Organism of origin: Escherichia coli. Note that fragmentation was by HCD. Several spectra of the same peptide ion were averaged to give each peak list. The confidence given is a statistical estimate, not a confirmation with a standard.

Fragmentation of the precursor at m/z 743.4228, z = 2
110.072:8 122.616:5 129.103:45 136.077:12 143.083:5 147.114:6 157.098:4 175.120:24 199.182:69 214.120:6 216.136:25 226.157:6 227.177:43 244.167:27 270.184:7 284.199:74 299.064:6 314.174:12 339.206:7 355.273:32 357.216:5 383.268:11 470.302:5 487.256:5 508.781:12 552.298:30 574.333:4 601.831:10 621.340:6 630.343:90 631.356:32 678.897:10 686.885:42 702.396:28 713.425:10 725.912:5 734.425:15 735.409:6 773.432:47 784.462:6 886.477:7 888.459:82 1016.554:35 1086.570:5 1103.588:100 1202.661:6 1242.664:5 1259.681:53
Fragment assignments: 1103.588 [y11], 630.343 [y13(2+)], 888.459 [y9], 284.199 [b3], 199.182 [a2], 1259.681 [y13], 773.432 [y8], 129.103 [internal GV-CO], 227.177 [b2], 686.885 [y14(2+)], 1016.554 [y10], 355.273 [a4], 631.356 [y6], 552.298 [y11(2+)], 702.396 [y7], 216.136 [internal SK], 175.120 [y1], 734.425 [parent-H2O(2+)], 508.781 [y10(2+)], 383.268 [b4], 601.831 [y12(2+)], 713.425 [b7], 270.184 [internal IGV], 621.340 [y13-H2O(2+)], 1202.661 [y12], 784.462 [b8], 357.216 [b7(2+)], 143.083 [internal AA], 1086.570 [y11-NH3], 470.302 [b5], 574.333 [y5], 157.098 [internal GV]
Match: IIGVSKDAAGNTALR (prob. 0.99)
PTMs: none
Theoretical neutral mass: 1484.8311 Da
Matched intensity: 88%
Bonds covered: 11 of 14
Organism: Escherichia coli
Order not fixed by the main ion series: N11-L14